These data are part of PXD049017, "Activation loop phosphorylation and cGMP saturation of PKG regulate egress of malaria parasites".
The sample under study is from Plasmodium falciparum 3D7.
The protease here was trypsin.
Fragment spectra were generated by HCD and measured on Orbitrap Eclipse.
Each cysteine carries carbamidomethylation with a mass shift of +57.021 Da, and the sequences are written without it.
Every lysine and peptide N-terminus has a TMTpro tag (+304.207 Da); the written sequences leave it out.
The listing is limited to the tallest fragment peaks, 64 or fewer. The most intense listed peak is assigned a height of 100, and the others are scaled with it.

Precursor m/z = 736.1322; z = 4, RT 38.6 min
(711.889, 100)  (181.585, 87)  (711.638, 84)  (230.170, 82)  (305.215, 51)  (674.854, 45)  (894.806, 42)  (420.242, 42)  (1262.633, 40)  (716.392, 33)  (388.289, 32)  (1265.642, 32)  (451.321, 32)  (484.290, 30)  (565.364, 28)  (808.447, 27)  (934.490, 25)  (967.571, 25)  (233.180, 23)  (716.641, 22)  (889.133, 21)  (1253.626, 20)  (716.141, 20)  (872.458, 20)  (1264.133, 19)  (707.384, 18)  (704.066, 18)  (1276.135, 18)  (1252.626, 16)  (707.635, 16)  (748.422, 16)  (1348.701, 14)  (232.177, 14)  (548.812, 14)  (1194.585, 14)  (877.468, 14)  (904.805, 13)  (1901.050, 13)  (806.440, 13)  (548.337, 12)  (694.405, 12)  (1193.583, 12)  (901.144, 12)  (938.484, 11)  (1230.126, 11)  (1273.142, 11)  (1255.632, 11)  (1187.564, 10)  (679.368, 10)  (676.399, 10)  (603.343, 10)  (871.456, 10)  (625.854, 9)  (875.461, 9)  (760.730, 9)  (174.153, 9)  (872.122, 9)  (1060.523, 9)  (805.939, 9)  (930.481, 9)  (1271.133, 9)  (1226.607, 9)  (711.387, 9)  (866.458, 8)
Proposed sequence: DKDEHDEKGS(+79.97)NENK (confidence 99%)
Mods: phosphorylation on S10; Matched intensity: 43%; Bond coverage: 8 of 13; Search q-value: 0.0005; Precursor neutral mass: 2940.500 Da; Stretches of unproven order: K2-D3, H5-D6, E7-S10
Marked peaks: 711.889 parent-98^4 13C, 711.638 parent-98^4, 305.215 cleaved tag, 674.854 b6^2, 420.242 b1, 451.321 y1, 484.290 b3^2, 565.364 y2, 808.447 y4, 934.490 y6-98, 967.571 b3, 1252.626 y13-18^2, 748.422 y8-98^2, 1348.701 b6, 548.812 b4^2, 877.468 y5-98, 806.440 y9-98^2 13C, 548.337 y2-17, 694.405 y3, 676.399 y3-18, 805.939 y9-98^2